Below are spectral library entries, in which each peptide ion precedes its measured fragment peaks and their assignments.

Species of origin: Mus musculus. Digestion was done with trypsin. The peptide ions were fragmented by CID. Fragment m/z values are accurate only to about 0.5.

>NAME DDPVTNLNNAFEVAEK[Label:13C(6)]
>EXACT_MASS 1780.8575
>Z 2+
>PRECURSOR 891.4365
Ion m/z;Abund;annotation
353.25;937;y3
394.11;306;
433.16;294;
452.38;340;y4
453.21;389;
514.23;355;
545.29;442;
581.36;485;y5
601.94;304;
642.75;284;
647.91;323;
661.28;289;
664.44;282;
674.10;307;
676.57;395;
699.28;387;
712.18;303;
728.24;426;y6 or y13^2
748.95;305;
762.26;424;
768.16;333;
771.54;283;
776.70;999;y14^2
813.93;282;
840.27;385;
848.48;561;
859.31;380;
866.38;591;
870.05;723;
873.58;594;
874.61;885;
875.71;365;
880.09;287;
899.61;319;
922.59;311;
924.46;368;
935.47;421;
938.49;430;
960.12;431;
982.47;307;
983.43;347;b9
986.68;285;
1005.55;324;
1006.99;448;
1019.37;301;
1027.52;631;y9
1028.51;471;y9 iso1
1035.73;314;
1046.26;388;
1052.56;629;
1054.63;417;b10
1055.56;390;
1063.68;492;
1097.14;301;
1100.50;468;
1124.17;291;
1128.20;563;
1206.63;331;
1255.55;413;
1256.85;343;
1355.61;822;y12
1357.92;332;
1412.65;361;
1413.56;354;
END
Confidence in the match: 0.99

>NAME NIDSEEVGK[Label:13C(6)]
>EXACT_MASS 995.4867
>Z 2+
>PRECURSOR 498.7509
Ion m/z;Abund;annotation
171.01;30;
175.01;37;
183.02;55;
195.12;91;
200.20;344;a2
201.18;30;
210.17;45;
211.11;31;
222.17;32;
228.12;249;b2
239.14;304;
256.33;33;
274.04;39;
303.23;37;
326.98;48;
334.14;32;
343.07;48;b3
352.12;144;
399.08;32;
400.25;87;
401.34;56;
405.32;50;
406.24;69;
416.23;68;
419.51;36;
420.90;30;
437.99;37;
441.54;42;
446.51;45;
448.69;69;
455.82;45;
459.92;39;
464.30;53;
472.82;155;
477.67;32;
480.11;45;
481.18;112;
481.98;30;
483.94;42;
487.01;31;
489.90;408;parent-H2O^2
492.32;52;
545.27;57;
557.17;49;
566.94;31;
567.80;30;
577.07;51;
611.32;107;
612.89;81;
637.73;31;
646.30;282;
654.28;135;y6
663.37;46;
671.10;30;
680.60;40;
696.40;30;
735.68;45;
759.43;621;
769.31;999;y7
770.29;344;y7 iso1
771.21;37;
787.44;30;b7
811.38;102;
892.43;40;
END
Confidence in the match: 0.99

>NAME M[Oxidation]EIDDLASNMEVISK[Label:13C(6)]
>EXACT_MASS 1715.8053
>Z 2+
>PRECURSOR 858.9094
Ion m/z;Abund;annotation
301.94;158;
310.52;145;
346.14;145;
353.38;363;y3
390.12;358;b3
400.00;173;
417.32;137;
452.17;235;y4
502.09;113;
505.22;170;b4
512.10;113;
581.35;216;y5
585.02;147;
613.41;158;
620.30;334;b5
621.18;165;b5 iso1
656.22;123;
715.42;128;b6-H2O
733.14;494;b6
737.27;111;
768.56;189;
770.49;124;
787.13;178;
800.50;233;
804.32;178;b7
805.34;213;
810.68;198;
815.45;173;
826.41;206;y7
840.41;156;
841.15;307;
847.14;127;
849.81;296;parent-H2O^2
850.88;140;
891.42;144;b8
907.28;112;
913.48;999;y8
914.61;188;y8 iso1
935.60;120;
984.52;869;y9
985.61;317;y9 iso1
992.58;219;
996.27;349;
997.26;294;
1017.18;135;
1085.71;210;
1086.56;173;
1092.58;147;
1097.60;484;y10
1136.32;119;b10
1150.89;113;
1174.67;140;
1197.50;117;
1199.77;141;
1212.70;122;y11
1241.57;183;
1327.81;518;y12
1328.63;296;y12 iso1
1364.65;200;b12
1440.95;388;y13
1442.32;145;
1477.68;143;b13
1478.78;149;b13 iso1
1570.81;158;
END
Confidence in the match: 0.99